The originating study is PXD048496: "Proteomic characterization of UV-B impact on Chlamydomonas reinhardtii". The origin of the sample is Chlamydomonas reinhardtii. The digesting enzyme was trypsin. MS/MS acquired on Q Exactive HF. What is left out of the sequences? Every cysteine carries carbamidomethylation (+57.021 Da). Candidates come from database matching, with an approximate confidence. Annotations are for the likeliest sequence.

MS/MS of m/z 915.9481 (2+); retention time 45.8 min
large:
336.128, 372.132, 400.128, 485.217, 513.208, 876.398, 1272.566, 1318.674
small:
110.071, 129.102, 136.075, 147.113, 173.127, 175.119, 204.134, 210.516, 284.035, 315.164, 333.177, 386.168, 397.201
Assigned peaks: 147.113 is y(1), 204.134 is y(2), 333.177 is y(3), 1318.674 is y(14), 400.128 is b(3), 513.208 is b(4), 129.102 is y(1)-H2O, 315.164 is y(3)-H2O, 336.128 is b(3)-CH4SO, 372.132 is a(3), 485.217 is a(4), 110.071 is imm. H
Best candidate: [Formyl]-M[Oxidation]SHISTGGGASLELLEGK, probability 35%
Observed mass: 1829.882 Da